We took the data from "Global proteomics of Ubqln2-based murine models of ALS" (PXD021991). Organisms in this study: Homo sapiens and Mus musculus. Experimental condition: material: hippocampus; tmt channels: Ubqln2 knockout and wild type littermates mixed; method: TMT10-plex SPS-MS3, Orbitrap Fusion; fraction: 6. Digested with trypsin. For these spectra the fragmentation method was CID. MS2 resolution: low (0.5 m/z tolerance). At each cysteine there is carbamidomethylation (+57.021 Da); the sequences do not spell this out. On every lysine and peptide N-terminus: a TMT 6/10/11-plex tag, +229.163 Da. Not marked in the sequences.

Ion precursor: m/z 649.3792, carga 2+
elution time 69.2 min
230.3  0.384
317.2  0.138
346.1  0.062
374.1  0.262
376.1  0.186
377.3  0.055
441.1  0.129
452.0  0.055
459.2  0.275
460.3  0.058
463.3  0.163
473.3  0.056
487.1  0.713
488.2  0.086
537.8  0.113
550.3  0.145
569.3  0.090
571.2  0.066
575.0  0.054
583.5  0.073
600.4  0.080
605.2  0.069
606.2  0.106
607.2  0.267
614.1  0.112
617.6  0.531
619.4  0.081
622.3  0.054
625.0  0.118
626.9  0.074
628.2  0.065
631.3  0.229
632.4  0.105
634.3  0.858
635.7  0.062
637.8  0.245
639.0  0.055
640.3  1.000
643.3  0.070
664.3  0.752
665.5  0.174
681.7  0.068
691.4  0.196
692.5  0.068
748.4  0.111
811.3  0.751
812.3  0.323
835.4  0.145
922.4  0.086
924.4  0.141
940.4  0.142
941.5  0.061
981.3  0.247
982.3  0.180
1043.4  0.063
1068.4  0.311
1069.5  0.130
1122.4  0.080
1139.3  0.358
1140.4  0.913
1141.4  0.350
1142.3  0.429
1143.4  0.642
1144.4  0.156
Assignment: SGLFGGSSK [high]
Chemical formula: C52[13C]8H98N12[15N]2O17 | Mass error: -0.4 ppm | Backbone bonds with an ion: 8 of 8 | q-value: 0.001
Ion assignments: 317.2 (b1+); 346.1 (a2+); 374.1 (b2+); 376.1 (y1+); 377.3 (y1+ M+1); 459.2 (a3+); 463.3 (y2+); 487.1 (b3+); 488.2 (b3+ M+1); 550.3 (y3+); 607.2 (y4+); 634.3 (b4+); 640.3 (parent-H2O++); 664.3 (y5+); 691.4 (b5+); 692.5 (b5+ M+1); 748.4 (b6+); 811.3 (y6+); 812.3 (y6+ M+1); 835.4 (b7+); 922.4 (b8+); 924.4 (y7+); 981.3 (y8+); 982.3 (y8+ M+1)